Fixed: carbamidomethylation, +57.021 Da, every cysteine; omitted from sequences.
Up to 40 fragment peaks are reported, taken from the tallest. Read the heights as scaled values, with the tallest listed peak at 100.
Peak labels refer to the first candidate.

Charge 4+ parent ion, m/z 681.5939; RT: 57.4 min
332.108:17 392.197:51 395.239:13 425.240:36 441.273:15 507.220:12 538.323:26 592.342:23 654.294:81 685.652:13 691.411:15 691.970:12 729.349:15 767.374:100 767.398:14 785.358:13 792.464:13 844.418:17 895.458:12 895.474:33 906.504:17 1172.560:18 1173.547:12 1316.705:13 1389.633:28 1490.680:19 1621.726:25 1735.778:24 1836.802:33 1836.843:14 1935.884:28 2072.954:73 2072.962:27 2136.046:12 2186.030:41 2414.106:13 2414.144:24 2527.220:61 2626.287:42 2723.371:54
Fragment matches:
y4	392.197
y5	507.220
y6	654.294
y7	767.374
y8	895.474
y10	1173.547
y12	1389.633
y13	1490.680
y14	1621.726
y15	1735.778
y16	1836.802
y17	1935.884
y18	2072.954
y19	2186.030
y19+++	729.349
y21	2414.144
y22	2527.220
y23	2626.287
b4	425.240
b5	538.323
b12-H2O	1316.705
internal-SED	332.108
internal-VIDI	441.273
Peptide call: PVIDILHVTNMTSEDYKIFDMGGK - 99%
Modifications: none
Chemical formula: C121H191N29O38S2
Calculated monoisotopic mass: 2722.3346 Da
Precursor error: +4.4 ppm
Intensity explained: 73%
Bond coverage: 18 of 23
From protein: T9SS C-terminal target domain-containing protein (D1632_11050, A0A3M7LD22)

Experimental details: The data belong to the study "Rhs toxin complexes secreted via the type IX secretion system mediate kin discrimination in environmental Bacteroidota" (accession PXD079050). Taxon: Chryseobacterium nematophagum. Experimental condition: material: culture supernatant (secreted proteins); genotype: wild type; time: overnight culture; extract: TCA precipitation. Protease: trypsin. Instrument of acquisition: timsTOF HT.